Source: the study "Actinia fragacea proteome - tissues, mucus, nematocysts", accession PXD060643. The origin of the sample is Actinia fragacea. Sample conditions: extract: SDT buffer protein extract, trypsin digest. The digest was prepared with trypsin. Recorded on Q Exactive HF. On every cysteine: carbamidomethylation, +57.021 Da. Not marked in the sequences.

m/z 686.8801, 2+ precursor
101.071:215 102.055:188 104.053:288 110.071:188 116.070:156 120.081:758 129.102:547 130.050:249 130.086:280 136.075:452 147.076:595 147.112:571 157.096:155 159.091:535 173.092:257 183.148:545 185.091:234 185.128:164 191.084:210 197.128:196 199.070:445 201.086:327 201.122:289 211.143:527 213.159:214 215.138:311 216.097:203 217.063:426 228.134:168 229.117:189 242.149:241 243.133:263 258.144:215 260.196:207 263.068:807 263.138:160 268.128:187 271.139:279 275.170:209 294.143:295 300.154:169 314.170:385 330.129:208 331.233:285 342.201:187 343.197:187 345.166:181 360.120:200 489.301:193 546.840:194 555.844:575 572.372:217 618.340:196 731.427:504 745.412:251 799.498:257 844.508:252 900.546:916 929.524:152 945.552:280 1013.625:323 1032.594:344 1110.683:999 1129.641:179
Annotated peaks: 1110.683 (y10), 900.546 (y8), 263.068 (b2), 555.844 (y10++), 147.112 (y1), 129.102 (y1-H2O), 199.070 (b2-CH4SO), 1013.625 (y9), 104.053 (imm M), 331.233 (y3), 130.086 (y1-NH3), 799.498 (y7), 572.372 (y5), 101.071 (imm Q), 260.196 (y2), 360.120 (b3), 546.840 (y10-H2O++)
Interpretation: M(ox)DPLTNIQIALK
Conf.: 0.99
Elemental formula: C60H105N15O19S; Calculated monoisotopic mass: 1371.7432 Da; Matched intensity: 36%; Bond coverage: 8 of 11; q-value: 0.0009; From protein: AP complex subunit beta (LOC116292641, A0A6P8HJ22); Observed mass: 1371.746 Da